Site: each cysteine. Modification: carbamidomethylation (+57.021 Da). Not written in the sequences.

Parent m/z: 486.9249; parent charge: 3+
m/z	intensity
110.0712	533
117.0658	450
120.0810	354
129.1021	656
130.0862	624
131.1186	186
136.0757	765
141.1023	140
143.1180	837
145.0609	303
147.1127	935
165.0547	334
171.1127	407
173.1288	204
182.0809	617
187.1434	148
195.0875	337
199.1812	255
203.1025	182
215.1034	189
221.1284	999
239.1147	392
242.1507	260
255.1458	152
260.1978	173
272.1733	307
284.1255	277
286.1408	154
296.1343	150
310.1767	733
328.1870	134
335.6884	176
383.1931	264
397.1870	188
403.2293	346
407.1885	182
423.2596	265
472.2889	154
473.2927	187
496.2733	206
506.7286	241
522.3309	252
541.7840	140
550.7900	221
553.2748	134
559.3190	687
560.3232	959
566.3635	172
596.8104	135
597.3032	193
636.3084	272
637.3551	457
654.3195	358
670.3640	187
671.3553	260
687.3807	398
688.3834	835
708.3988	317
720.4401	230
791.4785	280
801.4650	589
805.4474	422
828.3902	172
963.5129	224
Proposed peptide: GSITHGTPADVLYK
Match confidence: confident
Lower-ranked matches: none found
Molecular formula: C65H103N17O21 | Monoisotopic mass: 1457.7514 Da | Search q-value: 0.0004 | Protein: Nuclear receptor corepressor 2 (Ncor2, Q9WU42) | Residues: 1196-1209 | Observed mass: 1457.753 Da | Order not shown by the fragments: G1-S2, I3-T4
Peak identities:
m/z 110.0712: imm. H
m/z 117.0658: a2
m/z 129.1021: y1-H2O
m/z 130.0862: y1-NH3
m/z 136.0757: imm. Y
m/z 145.0609: b2
m/z 147.1127: y1
m/z 284.1255: PAD internal
m/z 286.1408: ADV internal
m/z 296.1343: THG internal
m/z 310.1767: y2
m/z 328.1870: DVL internal
m/z 383.1931: PADV internal
m/z 403.2293: y7++
m/z 423.2596: y3
m/z 496.2733: PADVL internal
m/z 522.3309: y4
m/z 541.7840: y10-H2O++
m/z 550.7900: y10++
m/z 553.2748: b6
m/z 636.3084: b7-H2O
m/z 637.3551: y5
m/z 654.3195: b7
m/z 708.3988: y6
m/z 805.4474: y7
m/z 963.5129: y9

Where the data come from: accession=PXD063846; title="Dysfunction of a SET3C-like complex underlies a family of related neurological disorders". organism=Mus musculus. The sample: strain: Flp-In T-REx 293; material: cells; genotype: TBLR1 knockout; treatment: bait: wild-type TBLR1-mCherry. Enzyme: trypsin. Fragmentation type: HCD.